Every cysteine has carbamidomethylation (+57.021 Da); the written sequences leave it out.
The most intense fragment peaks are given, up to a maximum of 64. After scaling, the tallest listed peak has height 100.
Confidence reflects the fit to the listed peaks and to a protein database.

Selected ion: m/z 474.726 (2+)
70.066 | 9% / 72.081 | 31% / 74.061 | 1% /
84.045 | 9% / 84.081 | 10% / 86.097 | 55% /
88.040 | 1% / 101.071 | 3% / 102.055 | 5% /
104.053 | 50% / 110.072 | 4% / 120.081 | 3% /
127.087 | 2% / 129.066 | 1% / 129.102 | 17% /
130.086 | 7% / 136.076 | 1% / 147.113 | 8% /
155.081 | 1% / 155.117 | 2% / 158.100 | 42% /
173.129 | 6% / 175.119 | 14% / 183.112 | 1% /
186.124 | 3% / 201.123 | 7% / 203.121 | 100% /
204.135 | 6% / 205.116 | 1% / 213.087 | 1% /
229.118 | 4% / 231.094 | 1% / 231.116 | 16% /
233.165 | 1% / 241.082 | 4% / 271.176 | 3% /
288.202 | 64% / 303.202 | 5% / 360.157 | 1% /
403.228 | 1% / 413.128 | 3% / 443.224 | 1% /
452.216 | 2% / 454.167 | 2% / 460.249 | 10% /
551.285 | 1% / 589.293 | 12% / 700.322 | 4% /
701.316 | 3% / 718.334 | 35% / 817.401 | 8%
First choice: MVEEGDLR
Estimated confidence: very high
Molecular formula: C38H65N11O15S | Share of listed intensity explained: 74% | Backbone bonds with an ion: 7 of 7 | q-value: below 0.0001 | Order taken from the database: none
Peak annotations:
- 175.119: y1 +R
- 288.202: y2 +L
- 403.228: y3 +D
- 460.249: y4 +G
- 589.293: y5 +E
- 718.334: y6 +E
- 817.401: y7 +V
- 231.116: b2 +MV
- 360.157: b3 +E
- 271.176: y2-NH3
- 443.224: y4-NH3
- 700.322: y6-H2O
- 203.121: a2
- 201.123: int(VE-CO)
- 229.118: int(VE)
- 72.081: imm. V
- 84.045: imm. E-H2O
- 86.097: imm. L/I
- 88.040: imm. D
- 102.055: imm. E
- 104.053: imm. M

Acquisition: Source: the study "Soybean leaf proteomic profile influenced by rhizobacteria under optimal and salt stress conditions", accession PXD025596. The sample was prepared from Glycine max. The sample: material: leaf; setting: growth chamber, vermiculite; time: 28 days after planting. Protease for the digest: trypsin. Spectra were acquired on Q Exactive HF.